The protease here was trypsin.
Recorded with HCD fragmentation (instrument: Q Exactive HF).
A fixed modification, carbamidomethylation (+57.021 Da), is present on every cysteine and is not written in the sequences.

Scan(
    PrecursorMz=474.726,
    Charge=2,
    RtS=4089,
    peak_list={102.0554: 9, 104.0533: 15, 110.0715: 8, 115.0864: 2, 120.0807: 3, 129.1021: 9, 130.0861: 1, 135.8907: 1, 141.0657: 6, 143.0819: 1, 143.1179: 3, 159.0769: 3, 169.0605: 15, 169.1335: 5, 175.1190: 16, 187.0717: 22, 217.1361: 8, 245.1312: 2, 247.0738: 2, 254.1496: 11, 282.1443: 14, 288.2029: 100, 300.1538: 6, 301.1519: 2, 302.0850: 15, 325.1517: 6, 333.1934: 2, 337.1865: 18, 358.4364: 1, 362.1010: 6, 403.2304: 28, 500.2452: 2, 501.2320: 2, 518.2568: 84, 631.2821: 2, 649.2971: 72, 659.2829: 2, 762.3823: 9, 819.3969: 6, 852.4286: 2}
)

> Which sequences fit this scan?
EGLMDDLR, 99%

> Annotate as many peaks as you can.
102.06 is a1; 104.05 is immonium M; 159.08 is a2; 169.06 is b2-H2O; 175.12 is y1; 187.07 is b2; 217.14 is int LM-CO; 245.13 is int LM; 247.07 is int MD; 282.14 is b3-H2O; 288.20 is y2; 300.15 is b3; 325.15 is y5++; 362.10 is int MDD; 403.23 is y3; 500.25 is y4-H2O; 501.23 is y4-NH3; 518.26 is y4; 631.28 is y5-H2O; 649.30 is y5; 762.38 is y6; 819.40 is y7

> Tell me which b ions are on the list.
b2 and b3.

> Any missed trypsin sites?
The peptide contains none.

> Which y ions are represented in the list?
y1, y2, y3, y4, y5, y6 and y7.

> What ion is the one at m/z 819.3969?
Ion: y7. m/z: 819.3969. Corresponds to the last 7 residues (GLMDDLR), charge 1+.